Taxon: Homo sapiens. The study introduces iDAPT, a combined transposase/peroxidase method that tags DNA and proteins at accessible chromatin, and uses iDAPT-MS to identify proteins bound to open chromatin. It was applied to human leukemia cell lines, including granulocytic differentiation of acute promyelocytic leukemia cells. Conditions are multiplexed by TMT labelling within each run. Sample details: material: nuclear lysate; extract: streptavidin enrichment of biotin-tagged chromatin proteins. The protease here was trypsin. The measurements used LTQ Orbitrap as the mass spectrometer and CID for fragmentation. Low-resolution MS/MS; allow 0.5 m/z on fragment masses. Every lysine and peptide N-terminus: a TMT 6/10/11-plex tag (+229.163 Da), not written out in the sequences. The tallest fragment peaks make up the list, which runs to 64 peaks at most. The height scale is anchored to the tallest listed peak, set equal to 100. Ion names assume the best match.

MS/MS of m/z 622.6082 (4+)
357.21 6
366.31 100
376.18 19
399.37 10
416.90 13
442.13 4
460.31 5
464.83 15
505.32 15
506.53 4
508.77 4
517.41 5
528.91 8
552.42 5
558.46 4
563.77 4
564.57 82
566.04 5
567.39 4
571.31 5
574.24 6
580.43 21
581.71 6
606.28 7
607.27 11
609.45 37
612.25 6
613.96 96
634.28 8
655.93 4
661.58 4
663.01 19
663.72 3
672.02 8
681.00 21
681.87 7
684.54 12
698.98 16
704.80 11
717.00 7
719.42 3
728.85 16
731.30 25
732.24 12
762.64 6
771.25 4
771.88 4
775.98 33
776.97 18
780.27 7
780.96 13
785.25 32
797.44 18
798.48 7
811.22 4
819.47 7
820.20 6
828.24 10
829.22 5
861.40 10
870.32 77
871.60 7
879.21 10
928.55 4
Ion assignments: 376.18 [y1], 505.32 [y2], 634.28 [y3], 731.30 [y4], 366.31 [y4^2], 416.90 [y5^2], 681.00 [y10^2], 571.31 [b3], 797.44 [b5], 399.37 [b5^2], 928.55 [b6], 464.83 [b6^2], 728.85 [b11^2], 785.25 [b12^2], 879.21 [b14^2], 775.98 [b12-H2O^2], 732.24 [y4 13C], 798.48 [b5 13C]
Best match: EVLLLMQALNTLSTPEEK
ID confidence: 99%
Calculated mass: 2486.4072 Da; Share of listed intensity explained: 38%; Precursor neutral mass: 2486.404 Da; Order not shown by the fragments: E1-L3, Q7-A8, L9-T11